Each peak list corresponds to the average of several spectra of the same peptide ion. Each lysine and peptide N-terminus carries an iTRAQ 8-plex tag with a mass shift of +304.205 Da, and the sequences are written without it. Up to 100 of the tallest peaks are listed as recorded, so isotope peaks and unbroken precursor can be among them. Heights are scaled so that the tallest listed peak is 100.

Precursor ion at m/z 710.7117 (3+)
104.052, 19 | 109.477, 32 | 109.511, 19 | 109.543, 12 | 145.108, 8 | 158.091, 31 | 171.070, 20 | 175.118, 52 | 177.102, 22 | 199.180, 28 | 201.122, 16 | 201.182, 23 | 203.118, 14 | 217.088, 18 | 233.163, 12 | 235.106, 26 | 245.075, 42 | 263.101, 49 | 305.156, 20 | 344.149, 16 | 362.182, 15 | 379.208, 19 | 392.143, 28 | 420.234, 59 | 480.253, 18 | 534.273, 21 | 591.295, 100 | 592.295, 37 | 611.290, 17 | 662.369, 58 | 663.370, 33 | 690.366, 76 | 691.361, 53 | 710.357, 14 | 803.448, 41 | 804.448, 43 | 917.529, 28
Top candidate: DNGVLLIFDEVMTGFR
Estimated probability: 99%
Modified residues: only the fixed ones; Theoretical neutral mass: 2129.1134 Da; Bond coverage: 9 of 15; Protein: Glutamate-1-semialdehyde 2,1-aminomutase 1, chloroplastic (GSA1, P42799); Residues: 278-293; Order not shown by the fragments: L6-V11, G14-F15
Peak labels: y1 175.118, y3 379.208, y4 480.253, y5 611.290, b1 420.234, b2 534.273, b3 591.295, b4 690.366, b5 803.448, y1-17 158.091, y2-17 305.156, y3-17 362.182, a4 662.369, int(FD-28) 235.106, int(DE) 245.075, int(FD) 263.101, int(FDE) 392.143, M immonium 104.052, b3 iso1 592.295, a4 iso1 663.370, b4 iso1 691.361

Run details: Sample species: Arabidopsis thaliana. Fragmentation method: HCD.